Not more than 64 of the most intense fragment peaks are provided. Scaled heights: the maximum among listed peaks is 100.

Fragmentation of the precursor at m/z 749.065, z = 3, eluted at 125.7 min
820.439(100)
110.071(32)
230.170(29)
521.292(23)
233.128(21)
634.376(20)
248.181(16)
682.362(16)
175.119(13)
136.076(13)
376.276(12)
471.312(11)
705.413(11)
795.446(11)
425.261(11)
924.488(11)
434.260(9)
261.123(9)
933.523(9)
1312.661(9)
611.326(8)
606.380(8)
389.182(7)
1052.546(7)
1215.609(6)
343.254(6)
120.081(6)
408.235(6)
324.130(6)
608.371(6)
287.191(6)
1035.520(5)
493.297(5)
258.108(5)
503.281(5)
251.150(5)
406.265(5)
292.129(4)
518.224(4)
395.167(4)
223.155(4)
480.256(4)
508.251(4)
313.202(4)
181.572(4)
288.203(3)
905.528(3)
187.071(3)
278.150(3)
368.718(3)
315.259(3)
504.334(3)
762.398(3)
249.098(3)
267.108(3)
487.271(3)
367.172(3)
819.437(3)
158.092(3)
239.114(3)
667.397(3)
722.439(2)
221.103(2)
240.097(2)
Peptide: [TMT6plex]-GFSLADIPYQEIAGEHLR
P(correct): 99%
Alternative assignments: none close
Modified residues: a TMT 6/10/11-plex tag on the N-terminus
Explained intensity: 83%
Bonds covered: 16 of 17
Taxon: Mus musculus
Measured neutral mass: 2244.173 Da
Stretches of unproven order: G14-E15
Explained peaks:
m/z 820.439: b6
m/z 110.071: imm. H
m/z 230.170: cleaved tag
m/z 521.292: b3
m/z 233.128: int. PY-CO
m/z 634.376: b4
m/z 682.362: y6
m/z 175.119: y1
m/z 136.076: imm. Y
m/z 705.413: b5
m/z 795.446: y7
m/z 425.261: y3
m/z 924.488: y8
m/z 434.260: b2
m/z 261.123: int. PY
m/z 933.523: b7
m/z 1312.661: y11
m/z 611.326: y5
m/z 606.380: a4
m/z 389.182: int. PYQ
m/z 1052.546: y9
m/z 1215.609: y10
m/z 120.081: imm. F
m/z 408.235: y3-NH3
m/z 324.130: int. GEH
m/z 287.191: b1
m/z 1035.520: y9-NH3
m/z 493.297: a3
m/z 258.108: int. QE
m/z 503.281: b3-H2O
m/z 251.150: int. HL
m/z 406.265: a2
m/z 292.129: int. YQ
m/z 518.224: int. PYQE
m/z 395.167: int. AGEH
m/z 223.155: int. HL-CO
m/z 288.203: y2
m/z 905.528: a7
m/z 187.071: int. AD
m/z 249.098: int. EH-H2O
m/z 267.108: int. EH
m/z 158.092: y1-NH3
m/z 239.114: int. EH-CO
m/z 240.097: int. QE-H2O

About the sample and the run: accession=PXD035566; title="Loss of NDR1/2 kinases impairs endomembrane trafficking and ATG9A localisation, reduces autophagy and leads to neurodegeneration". The sample originates from Mus musculus. Recorded for this sample: strain: C57BL/6J background; material: hippocampus; time: postnatal day 20; extract: total proteome (phospho-enrichment flow-through), high-pH reversed-phase fraction; tmt mix: 5 control and 5 Ndr1/2 double knockout hippocampi; fraction: high-pH fraction 4. Proteolysis: trypsin. For these measurements the instrument was Orbitrap Eclipse and fragmentation was done by HCD.